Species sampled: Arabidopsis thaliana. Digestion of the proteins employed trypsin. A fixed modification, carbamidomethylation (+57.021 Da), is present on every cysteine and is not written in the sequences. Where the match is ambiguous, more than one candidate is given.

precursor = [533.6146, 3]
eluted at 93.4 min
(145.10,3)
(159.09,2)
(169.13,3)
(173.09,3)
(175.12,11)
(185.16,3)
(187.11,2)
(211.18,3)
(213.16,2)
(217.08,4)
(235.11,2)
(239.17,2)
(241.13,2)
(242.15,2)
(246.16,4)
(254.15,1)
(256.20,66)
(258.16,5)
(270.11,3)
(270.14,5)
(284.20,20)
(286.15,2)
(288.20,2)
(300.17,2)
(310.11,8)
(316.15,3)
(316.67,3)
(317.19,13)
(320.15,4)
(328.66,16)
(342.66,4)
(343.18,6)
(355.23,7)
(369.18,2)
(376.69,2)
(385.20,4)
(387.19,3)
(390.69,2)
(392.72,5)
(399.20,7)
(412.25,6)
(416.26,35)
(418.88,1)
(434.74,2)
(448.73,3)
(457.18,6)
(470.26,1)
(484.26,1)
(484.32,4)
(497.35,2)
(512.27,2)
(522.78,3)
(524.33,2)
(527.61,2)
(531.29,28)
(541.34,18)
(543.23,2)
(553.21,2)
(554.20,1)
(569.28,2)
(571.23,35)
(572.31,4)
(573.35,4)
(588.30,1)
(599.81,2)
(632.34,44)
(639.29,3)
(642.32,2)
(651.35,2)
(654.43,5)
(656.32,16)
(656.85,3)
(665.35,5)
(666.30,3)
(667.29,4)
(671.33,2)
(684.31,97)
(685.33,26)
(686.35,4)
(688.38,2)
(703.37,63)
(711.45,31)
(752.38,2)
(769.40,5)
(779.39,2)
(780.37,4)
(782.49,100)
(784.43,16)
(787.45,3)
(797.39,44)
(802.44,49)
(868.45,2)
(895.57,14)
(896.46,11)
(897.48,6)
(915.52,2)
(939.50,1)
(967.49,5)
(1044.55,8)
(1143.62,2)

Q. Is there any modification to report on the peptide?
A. No, none to report.

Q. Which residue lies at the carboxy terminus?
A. Arginine, written R.

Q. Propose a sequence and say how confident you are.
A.
1) DGHFNILVATDVAAR (99%)

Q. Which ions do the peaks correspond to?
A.
| m/z | ion |
|---|---|
| 175.12 | y1 |
| 246.16 | y2 |
| 317.19 | y3 |
| 416.26 | y4 |
| 531.29 | y5 |
| 632.34 | y6 |
| 316.67 | y6^2 |
| 703.37 | y7 |
| 802.44 | y8 |
| 915.52 | y9 |
| 310.11 | b3 |
| 457.18 | b4 |
| 571.23 | b5 |
| 684.31 | b6 |
| 342.66 | b6^2 |
| 797.39 | b7 |
| 399.20 | b7^2 |
| 896.46 | b8 |
| 448.73 | b8^2 |
| 967.49 | b9 |
| 300.17 | y3-NH3 |
| 686.35 | y7-NH3 |
| 343.18 | y7-H2O^2 |
| 784.43 | y8-H2O |
| 392.72 | y8-H2O^2 |
| 553.21 | b5-H2O |
| 554.20 | b5-NH3 |
| 666.30 | b6-H2O |
| 667.29 | b6-NH3 |
| 779.39 | b7-H2O |
| 780.37 | b7-NH3 |
| 390.69 | b7-NH3^2 |
| 543.23 | a5 |
| 769.40 | a7 |
| 527.61 | precursor-H2O^3 |
| 145.10 | int(AT-CO) |
| 173.09 | int(AT) |
| 185.16 | int(LV-CO) |
| 213.16 | int(LV) |
| 217.08 | int(TD) |
| 242.15 | int(VAA) |
| 284.20 | int(LVA) |
| 316.15 | int(TDV) |
| 387.19 | int(VATD) |